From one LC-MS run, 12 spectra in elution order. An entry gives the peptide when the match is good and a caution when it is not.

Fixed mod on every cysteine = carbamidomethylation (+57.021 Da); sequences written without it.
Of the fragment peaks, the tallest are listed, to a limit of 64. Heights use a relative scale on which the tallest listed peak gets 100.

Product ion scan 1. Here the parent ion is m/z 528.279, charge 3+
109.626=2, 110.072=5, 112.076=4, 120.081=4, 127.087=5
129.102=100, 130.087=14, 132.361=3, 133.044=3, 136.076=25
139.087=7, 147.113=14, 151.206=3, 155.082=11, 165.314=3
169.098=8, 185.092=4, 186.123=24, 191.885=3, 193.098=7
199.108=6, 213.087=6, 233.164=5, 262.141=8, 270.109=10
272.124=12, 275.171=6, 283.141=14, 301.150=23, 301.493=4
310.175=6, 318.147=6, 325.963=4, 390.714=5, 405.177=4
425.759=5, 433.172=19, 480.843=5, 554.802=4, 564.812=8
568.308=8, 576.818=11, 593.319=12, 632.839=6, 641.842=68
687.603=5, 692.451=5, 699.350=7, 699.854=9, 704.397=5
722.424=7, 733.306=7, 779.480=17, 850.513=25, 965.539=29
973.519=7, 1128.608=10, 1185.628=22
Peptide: GKDPGYDASLRLYK [99%]
Monoisotopic mass: 1581.8151 Da
Share of listed intensity explained: 77%
Fragment assignments:
109.626=2 ?, 110.072=5 ?, 112.076=4 ?, 120.081=4 ?, 127.087=5 int. PG-CO
129.102=100 y1-H2O, 130.087=14 y1-NH3, 132.361=3 ?, 133.044=3 ?, 136.076=25 immonium Y
139.087=7 ?, 147.113=14 y1, 151.206=3 ?, 155.082=11 int. PG, 165.314=3 ?
169.098=8 b2-NH3, 185.092=4 int. DP-CO, 186.123=24 b2, 191.885=3 ?, 193.098=7 ?
199.108=6 ?, 213.087=6 int. DP, 233.164=5 ?, 262.141=8 ?, 270.109=10 int. DPG
272.124=12 ?, 275.171=6 ?, 283.141=14 b3-H2O, 301.150=23 b3, 301.493=4 ?
310.175=6 y2, 318.147=6 int. PGY, 325.963=4 ?, 390.714=5 ?, 405.177=4 ?
425.759=5 y7 2+, 433.172=19 int. DPGY, 480.843=5 ?, 554.802=4 ?, 564.812=8 y9 2+
568.308=8 ?, 576.818=11 ?, 593.319=12 y10 2+, 632.839=6 y11-H2O 2+, 641.842=68 y11 2+
687.603=5 ?, 692.451=5 y5, 699.350=7 y12 2+, 699.854=9 y12 2+ isotope, 704.397=5 ?
722.424=7 ?, 733.306=7 b7, 779.480=17 y6, 850.513=25 y7, 965.539=29 y8
973.519=7 ?, 1128.608=10 y9, 1185.628=22 y10

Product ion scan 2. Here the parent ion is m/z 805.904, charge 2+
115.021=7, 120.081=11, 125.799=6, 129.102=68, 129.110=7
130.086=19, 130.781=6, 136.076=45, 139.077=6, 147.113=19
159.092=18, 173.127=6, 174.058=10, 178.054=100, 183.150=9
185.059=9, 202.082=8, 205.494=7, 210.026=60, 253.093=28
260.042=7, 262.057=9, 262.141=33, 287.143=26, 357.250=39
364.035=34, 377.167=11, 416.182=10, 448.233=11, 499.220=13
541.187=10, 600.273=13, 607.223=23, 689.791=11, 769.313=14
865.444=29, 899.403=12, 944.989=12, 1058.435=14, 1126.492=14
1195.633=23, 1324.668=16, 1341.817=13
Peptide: [Acetyl]-MIETTKGGSGSYPIK [90%]
Monoisotopic mass: 1609.8022 Da
Share of listed intensity explained: 40%
Fragment assignments:
115.021=7 ?, 120.081=11 ?, 125.799=6 ?, 129.102=68 y1-H2O, 129.110=7 ?
130.086=19 y1-NH3, 130.781=6 ?, 136.076=45 immonium Y, 139.077=6 ?, 147.113=19 y1
159.092=18 ?, 173.127=6 ?, 174.058=10 b1, 178.054=100 ?, 183.150=9 ?
185.059=9 ?, 202.082=8 int. GGS, 205.494=7 ?, 210.026=60 ?, 253.093=28 ?
260.042=7 ?, 262.057=9 ?, 262.141=33 ?, 287.143=26 b2, 357.250=39 y3
364.035=34 ?, 377.167=11 ?, 416.182=10 b3, 448.233=11 ?, 499.220=13 b4-H2O
541.187=10 ?, 600.273=13 b5-H2O, 607.223=23 ?, 689.791=11 ?, 769.313=14 ?
865.444=29 y9, 899.403=12 ?, 944.989=12 ?, 1058.435=14 ?, 1126.492=14 ?
1195.633=23 y12, 1324.668=16 y13, 1341.817=13 ?

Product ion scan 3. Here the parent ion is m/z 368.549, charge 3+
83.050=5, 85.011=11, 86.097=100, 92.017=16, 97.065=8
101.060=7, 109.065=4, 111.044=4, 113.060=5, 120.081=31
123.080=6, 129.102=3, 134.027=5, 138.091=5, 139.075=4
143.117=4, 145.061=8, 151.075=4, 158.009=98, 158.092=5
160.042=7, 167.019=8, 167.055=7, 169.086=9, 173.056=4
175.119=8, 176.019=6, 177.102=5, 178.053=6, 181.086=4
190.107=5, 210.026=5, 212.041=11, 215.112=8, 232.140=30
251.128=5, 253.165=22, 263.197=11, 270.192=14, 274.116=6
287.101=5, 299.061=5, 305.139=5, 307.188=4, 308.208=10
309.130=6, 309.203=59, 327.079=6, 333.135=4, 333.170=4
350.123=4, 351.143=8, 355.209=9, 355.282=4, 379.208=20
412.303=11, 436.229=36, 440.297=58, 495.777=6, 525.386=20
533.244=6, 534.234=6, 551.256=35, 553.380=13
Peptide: LADRVLGFGR [99%]
Monoisotopic mass: 1102.6247 Da
Share of listed intensity explained: 29%
Protein's organism: Arabidopsis thaliana
Fragment assignments:
83.050=5 ?, 85.011=11 ?, 86.097=100 immonium L/I, 92.017=16 ?, 97.065=8 ?
101.060=7 ?, 109.065=4 ?, 111.044=4 ?, 113.060=5 ?, 120.081=31 immonium F
123.080=6 ?, 129.102=3 ?, 134.027=5 ?, 138.091=5 ?, 139.075=4 ?
143.117=4 ?, 145.061=8 ?, 151.075=4 ?, 158.009=98 ?, 158.092=5 y1-NH3
160.042=7 ?, 167.019=8 ?, 167.055=7 ?, 169.086=9 ?, 173.056=4 ?
175.119=8 y1, 176.019=6 ?, 177.102=5 ?, 178.053=6 ?, 181.086=4 ?
190.107=5 y3 2+, 210.026=5 ?, 212.041=11 ?, 215.112=8 y2-NH3, 232.140=30 y2
251.128=5 ?, 253.165=22 ?, 263.197=11 ?, 270.192=14 ?, 274.116=6 ?
287.101=5 ?, 299.061=5 ?, 305.139=5 ?, 307.188=4 ?, 308.208=10 ?
309.130=6 ?, 309.203=59 ?, 327.079=6 ?, 333.135=4 ?, 333.170=4 ?
350.123=4 ?, 351.143=8 ?, 355.209=9 ?, 355.282=4 ?, 379.208=20 y3
412.303=11 ?, 436.229=36 y4, 440.297=58 ?, 495.777=6 y9 2+, 525.386=20 ?
533.244=6 ?, 534.234=6 ?, 551.256=35 ?, 553.380=13 ?

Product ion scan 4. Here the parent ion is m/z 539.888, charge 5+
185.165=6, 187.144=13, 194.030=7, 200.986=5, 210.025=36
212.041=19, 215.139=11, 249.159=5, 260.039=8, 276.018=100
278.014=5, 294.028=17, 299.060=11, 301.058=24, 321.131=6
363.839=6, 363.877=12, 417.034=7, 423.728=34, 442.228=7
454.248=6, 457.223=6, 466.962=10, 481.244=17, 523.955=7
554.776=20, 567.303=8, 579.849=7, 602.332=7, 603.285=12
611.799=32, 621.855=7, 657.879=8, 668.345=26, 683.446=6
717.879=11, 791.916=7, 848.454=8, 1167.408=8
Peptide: SSSGLRPSKTLFVINFDAQNTRTR [90%]
Monoisotopic mass: 2694.4202 Da
Share of listed intensity explained: 29%
Fragment assignments:
185.165=6 ?, 187.144=13 ?, 194.030=7 ?, 200.986=5 ?, 210.025=36 ?
212.041=19 ?, 215.139=11 ?, 249.159=5 ?, 260.039=8 ?, 276.018=100 ?
278.014=5 ?, 294.028=17 ?, 299.060=11 ?, 301.058=24 ?, 321.131=6 ?
363.839=6 ?, 363.877=12 ?, 417.034=7 ?, 423.728=34 y7 2+, 442.228=7 b9-NH3 2+
454.248=6 ?, 457.223=6 ?, 466.962=10 ?, 481.244=17 y8 2+, 523.955=7 ?
554.776=20 y9 2+, 567.303=8 ?, 579.849=7 ?, 602.332=7 ?, 603.285=12 y10-NH3 2+
611.799=32 y10 2+, 621.855=7 ?, 657.879=8 ?, 668.345=26 y11 2+, 683.446=6 ?
717.879=11 y12 2+, 791.916=7 ?, 848.454=8 ?, 1167.408=8 ?

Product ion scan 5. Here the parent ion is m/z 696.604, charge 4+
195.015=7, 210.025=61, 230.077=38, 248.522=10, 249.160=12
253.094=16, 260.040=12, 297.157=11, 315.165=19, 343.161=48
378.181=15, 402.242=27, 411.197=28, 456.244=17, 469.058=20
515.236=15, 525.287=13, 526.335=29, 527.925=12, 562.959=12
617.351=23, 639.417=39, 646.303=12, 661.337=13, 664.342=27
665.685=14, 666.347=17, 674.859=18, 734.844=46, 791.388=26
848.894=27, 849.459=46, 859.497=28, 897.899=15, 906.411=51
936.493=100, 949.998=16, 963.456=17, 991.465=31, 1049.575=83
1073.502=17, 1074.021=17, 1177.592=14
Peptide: KGVQLLYGLDDLPRPSQMEQHCAK [90%]
Monoisotopic mass: 2782.3895 Da
Share of listed intensity explained: 30%
Fragment assignments:
195.015=7 ?, 210.025=61 ?, 230.077=38 ?, 248.522=10 ?, 249.160=12 ?
253.094=16 ?, 260.040=12 ?, 297.157=11 ?, 315.165=19 ?, 343.161=48 ?
378.181=15 y3, 402.242=27 ?, 411.197=28 ?, 456.244=17 ?, 469.058=20 ?
515.236=15 y4, 525.287=13 ?, 526.335=29 b5, 527.925=12 y13 3+, 562.959=12 ?
617.351=23 ?, 639.417=39 b6, 646.303=12 ?, 661.337=13 ?, 664.342=27 ?
665.685=14 ?, 666.347=17 ?, 674.859=18 ?, 734.844=46 y12 2+, 791.388=26 y13 2+
848.894=27 y14 2+, 849.459=46 ?, 859.497=28 b8, 897.899=15 y15-NH3 2+, 906.411=51 y15 2+
936.493=100 ?, 949.998=16 ?, 963.456=17 ?, 991.465=31 y17 2+, 1049.575=83 ?
1073.502=17 ?, 1074.021=17 ?, 1177.592=14 ?

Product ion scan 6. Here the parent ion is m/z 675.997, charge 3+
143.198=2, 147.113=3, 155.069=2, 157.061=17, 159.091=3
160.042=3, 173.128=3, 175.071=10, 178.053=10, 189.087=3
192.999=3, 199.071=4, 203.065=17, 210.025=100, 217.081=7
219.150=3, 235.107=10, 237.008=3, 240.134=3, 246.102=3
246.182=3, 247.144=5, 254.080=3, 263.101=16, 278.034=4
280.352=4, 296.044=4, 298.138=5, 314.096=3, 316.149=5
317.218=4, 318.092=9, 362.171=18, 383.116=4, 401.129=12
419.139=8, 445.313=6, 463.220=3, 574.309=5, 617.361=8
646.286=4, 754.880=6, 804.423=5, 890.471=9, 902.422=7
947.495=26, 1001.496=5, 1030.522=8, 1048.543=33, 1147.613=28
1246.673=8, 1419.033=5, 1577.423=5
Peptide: SDDTVDFVVTGSWGDKAVK [99%]
Monoisotopic mass: 2024.9691 Da
Share of listed intensity explained: 60%
Fragment assignments:
143.198=2 ?, 147.113=3 y1, 155.069=2 ?, 157.061=17 ?, 159.091=3 immonium W
160.042=3 ?, 173.128=3 ?, 175.071=10 a2, 178.053=10 ?, 189.087=3 int. DT-CO
192.999=3 ?, 199.071=4 int. DT-H2O, 203.065=17 b2, 210.025=100 ?, 217.081=7 int. DT
219.150=3 int. FV-CO, 235.107=10 int. DF-CO, 237.008=3 ?, 240.134=3 ?, 246.102=3 ?
246.182=3 y2, 247.144=5 int. FV, 254.080=3 ?, 263.101=16 int. DF, 278.034=4 ?
280.352=4 ?, 296.044=4 ?, 298.138=5 int. DTV-H2O, 314.096=3 ?, 316.149=5 int. DTV
317.218=4 y3, 318.092=9 b3, 362.171=18 int. VDF, 383.116=4 ?, 401.129=12 b4-H2O
419.139=8 b4, 445.313=6 y4, 463.220=3 int. TVDF, 574.309=5 y11 2+, 617.361=8 y6
646.286=4 ?, 754.880=6 y14 2+, 804.423=5 y15 2+, 890.471=9 y8, 902.422=7 ?
947.495=26 y9, 1001.496=5 ?, 1030.522=8 y10-H2O, 1048.543=33 y10, 1147.613=28 y11
1246.673=8 y12, 1419.033=5 ?, 1577.423=5 ?

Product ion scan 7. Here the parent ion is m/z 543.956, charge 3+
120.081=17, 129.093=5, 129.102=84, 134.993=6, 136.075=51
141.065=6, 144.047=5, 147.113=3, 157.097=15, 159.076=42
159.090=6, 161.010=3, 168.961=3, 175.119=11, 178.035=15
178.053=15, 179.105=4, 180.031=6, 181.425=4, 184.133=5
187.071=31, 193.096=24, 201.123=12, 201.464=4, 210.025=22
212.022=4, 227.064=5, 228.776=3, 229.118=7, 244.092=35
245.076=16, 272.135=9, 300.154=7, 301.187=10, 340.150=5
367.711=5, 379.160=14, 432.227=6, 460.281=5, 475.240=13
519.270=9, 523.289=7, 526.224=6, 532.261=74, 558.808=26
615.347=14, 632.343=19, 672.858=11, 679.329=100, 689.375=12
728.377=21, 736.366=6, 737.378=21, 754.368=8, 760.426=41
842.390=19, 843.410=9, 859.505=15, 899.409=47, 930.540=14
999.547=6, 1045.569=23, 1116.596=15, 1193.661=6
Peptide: GVEDLADAVKVTMGPK [99%]
Monoisotopic mass: 1628.8444 Da
Share of listed intensity explained: 29%
Fragment assignments:
120.081=17 ?, 129.093=5 ?, 129.102=84 a2, 134.993=6 ?, 136.075=51 ?
141.065=6 ?, 144.047=5 ?, 147.113=3 y1, 157.097=15 b2, 159.076=42 ?
159.090=6 ?, 161.010=3 ?, 168.961=3 ?, 175.119=11 ?, 178.035=15 ?
178.053=15 ?, 179.105=4 ?, 180.031=6 ?, 181.425=4 ?, 184.133=5 ?
187.071=31 ?, 193.096=24 ?, 201.123=12 ?, 201.464=4 ?, 210.025=22 ?
212.022=4 ?, 227.064=5 ?, 228.776=3 ?, 229.118=7 ?, 244.092=35 ?
245.076=16 ?, 272.135=9 ?, 300.154=7 int. DLA, 301.187=10 y3, 340.150=5 ?
367.711=5 ?, 379.160=14 ?, 432.227=6 y4, 460.281=5 ?, 475.240=13 ?
519.270=9 ?, 523.289=7 y10 2+, 526.224=6 ?, 532.261=74 ?, 558.808=26 y11 2+
615.347=14 y12 2+, 632.343=19 y6, 672.858=11 y13 2+, 679.329=100 ?, 689.375=12 ?
728.377=21 y14-H2O 2+, 736.366=6 ?, 737.378=21 y14 2+, 754.368=8 ?, 760.426=41 ?
842.390=19 ?, 843.410=9 ?, 859.505=15 y8, 899.409=47 ?, 930.540=14 y9
999.547=6 ?, 1045.569=23 y10, 1116.596=15 y11, 1193.661=6 ?
Probable second peptide in the scan: DAGYFGWNR, charge 2, m/z 543.24; its peaks: 175.12 is y1 | 187.07 is b2 | 244.09 is b3 | 475.24 is y3 | 532.26 is y4 | 679.33 is y5 | 842.39 is y6 | 899.41 is y7

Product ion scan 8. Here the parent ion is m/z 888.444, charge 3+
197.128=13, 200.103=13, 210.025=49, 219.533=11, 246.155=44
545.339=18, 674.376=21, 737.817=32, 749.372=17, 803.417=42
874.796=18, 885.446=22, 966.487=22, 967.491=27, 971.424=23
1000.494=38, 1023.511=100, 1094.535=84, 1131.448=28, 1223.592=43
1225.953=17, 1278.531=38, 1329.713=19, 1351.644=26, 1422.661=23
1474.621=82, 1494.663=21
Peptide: TIKAENDLDVAAAQEAGYEESLVAR [90%]
Monoisotopic mass: 2662.3086 Da
Share of listed intensity explained: 55%
Fragment assignments:
197.128=13 b2-H2O, 200.103=13 int. AQ, 210.025=49 ?, 219.533=11 ?, 246.155=44 y2
545.339=18 y5, 674.376=21 y6, 737.817=32 ?, 749.372=17 ?, 803.417=42 y7
874.796=18 ?, 885.446=22 ?, 966.487=22 y8, 967.491=27 ?, 971.424=23 ?
1000.494=38 b9, 1023.511=100 y9, 1094.535=84 y10, 1131.448=28 ?, 1223.592=43 y11
1225.953=17 ?, 1278.531=38 ?, 1329.713=19 ?, 1351.644=26 y12, 1422.661=23 y13
1474.621=82 ?, 1494.663=21 ?

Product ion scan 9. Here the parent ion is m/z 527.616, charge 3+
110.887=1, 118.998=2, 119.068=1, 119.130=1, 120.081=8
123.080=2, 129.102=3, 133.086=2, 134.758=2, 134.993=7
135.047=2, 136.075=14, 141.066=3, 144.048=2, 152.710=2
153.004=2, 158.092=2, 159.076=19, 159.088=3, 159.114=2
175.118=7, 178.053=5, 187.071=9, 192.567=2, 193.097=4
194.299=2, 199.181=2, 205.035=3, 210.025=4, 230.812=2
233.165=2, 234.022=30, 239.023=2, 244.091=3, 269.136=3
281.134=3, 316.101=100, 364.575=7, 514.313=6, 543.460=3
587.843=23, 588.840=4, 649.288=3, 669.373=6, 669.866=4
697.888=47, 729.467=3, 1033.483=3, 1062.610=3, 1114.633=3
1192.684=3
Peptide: DAGYFGWNRLLLR [90%]
Monoisotopic mass: 1579.8259 Da
Share of listed intensity explained: 38%
Fragment assignments:
110.887=1 ?, 118.998=2 ?, 119.068=1 ?, 119.130=1 ?, 120.081=8 immonium F
123.080=2 ?, 129.102=3 ?, 133.086=2 ?, 134.758=2 ?, 134.993=7 ?
135.047=2 ?, 136.075=14 immonium Y, 141.066=3 ?, 144.048=2 ?, 152.710=2 ?
153.004=2 ?, 158.092=2 y1-NH3, 159.076=19 a2, 159.088=3 ?, 159.114=2 ?
175.118=7 y1, 178.053=5 ?, 187.071=9 b2, 192.567=2 ?, 193.097=4 ?
194.299=2 ?, 199.181=2 ?, 205.035=3 ?, 210.025=4 ?, 230.812=2 ?
233.165=2 ?, 234.022=30 ?, 239.023=2 ?, 244.091=3 b3, 269.136=3 ?
281.134=3 ?, 316.101=100 ?, 364.575=7 ?, 514.313=6 y8 2+, 543.460=3 ?
587.843=23 y9 2+, 588.840=4 ?, 649.288=3 ?, 669.373=6 y10 2+, 669.866=4 ?
697.888=47 y11 2+, 729.467=3 ?, 1033.483=3 ?, 1062.610=3 ?, 1114.633=3 ?
1192.684=3 ?

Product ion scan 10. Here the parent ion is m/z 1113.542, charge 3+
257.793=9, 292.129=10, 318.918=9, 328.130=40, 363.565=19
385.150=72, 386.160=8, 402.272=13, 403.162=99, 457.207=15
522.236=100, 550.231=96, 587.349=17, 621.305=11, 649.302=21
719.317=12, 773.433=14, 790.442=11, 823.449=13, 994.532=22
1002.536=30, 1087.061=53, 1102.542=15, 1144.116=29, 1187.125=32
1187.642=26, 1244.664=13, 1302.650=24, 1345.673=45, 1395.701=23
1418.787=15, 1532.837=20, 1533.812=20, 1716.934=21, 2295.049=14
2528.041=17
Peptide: [Gln->pyro-Glu]-QFSGFVSDDSIGEQAAALDSSLKGTAWANAIAK [90%]
Monoisotopic mass: 3337.6103 Da
Share of listed intensity explained: 68%
Protein's organism: Arabidopsis thaliana
Fragment assignments:
257.793=9 ?, 292.129=10 int. FSG, 318.918=9 ?, 328.130=40 b3-H2O, 363.565=19 ?
385.150=72 b4-H2O, 386.160=8 ?, 402.272=13 y4, 403.162=99 b4, 457.207=15 ?
522.236=100 a5, 550.231=96 b5, 587.349=17 y6, 621.305=11 a6, 649.302=21 b6
719.317=12 ?, 773.433=14 y7, 790.442=11 ?, 823.449=13 y16 2+, 994.532=22 ?
1002.536=30 y10, 1087.061=53 y22 2+, 1102.542=15 ?, 1144.116=29 ?, 1187.125=32 y24 2+
1187.642=26 ?, 1244.664=13 ?, 1302.650=24 ?, 1345.673=45 y27 2+, 1395.701=23 ?
1418.787=15 ?, 1532.837=20 ?, 1533.812=20 ?, 1716.934=21 y17, 2295.049=14 ?
2528.041=17 ?

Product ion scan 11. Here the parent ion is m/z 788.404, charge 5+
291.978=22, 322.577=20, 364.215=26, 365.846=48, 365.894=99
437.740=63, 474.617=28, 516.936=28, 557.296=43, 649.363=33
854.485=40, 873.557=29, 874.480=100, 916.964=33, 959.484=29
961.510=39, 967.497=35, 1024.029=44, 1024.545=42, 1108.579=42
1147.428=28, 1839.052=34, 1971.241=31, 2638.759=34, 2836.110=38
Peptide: KNHVYLVMGAIEKEGYTLYCTVLFFSPQGQFLGK [90%]
Monoisotopic mass: 3936.9947 Da
Share of listed intensity explained: 51%
Fragment assignments:
291.978=22 ?, 322.577=20 ?, 364.215=26 ?, 365.846=48 ?, 365.894=99 ?
437.740=63 y8 2+, 474.617=28 ?, 516.936=28 ?, 557.296=43 b10 2+, 649.363=33 y6
854.485=40 b7, 873.557=29 ?, 874.480=100 y8, 916.964=33 b16 2+, 959.484=29 ?
961.510=39 y9, 967.497=35 b17 2+, 1024.029=44 b18 2+, 1024.545=42 b9-H2O, 1108.579=42 y10
1147.428=28 ?, 1839.052=34 ?, 1971.241=31 ?, 2638.759=34 ?, 2836.110=38 ?

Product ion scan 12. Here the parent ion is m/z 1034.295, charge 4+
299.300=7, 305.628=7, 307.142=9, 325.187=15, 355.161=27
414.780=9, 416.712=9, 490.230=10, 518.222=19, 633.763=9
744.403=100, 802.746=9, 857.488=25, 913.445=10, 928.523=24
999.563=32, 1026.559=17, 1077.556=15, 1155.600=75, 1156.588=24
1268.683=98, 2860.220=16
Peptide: AESDLRQLLEIPQEYSVLFLQGGATTQFAALPLNLCK [60%]
Fragment assignments:
299.300=7 ?, 305.628=7 ?, 307.142=9 y2, 325.187=15 int. PLN, 355.161=27 int. PQE
414.780=9 ?, 416.712=9 ?, 490.230=10 ?, 518.222=19 int. PQEY, 633.763=9 ?
744.403=100 y6, 802.746=9 ?, 857.488=25 y7, 913.445=10 ?, 928.523=24 y8
999.563=32 y9, 1026.559=17 b9, 1077.556=15 ?, 1155.600=75 b10, 1156.588=24 ?
1268.683=98 b11, 2860.220=16 ?

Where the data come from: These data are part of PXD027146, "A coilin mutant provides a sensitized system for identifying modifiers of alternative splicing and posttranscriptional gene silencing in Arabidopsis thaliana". Sample: Arabidopsis thaliana. Experimental condition: strain: Col-0; material: seedlings; time: 2 weeks old. The peptides result from digestion with trypsin. Mass spectrometer Q Exactive, fragmentation HCD.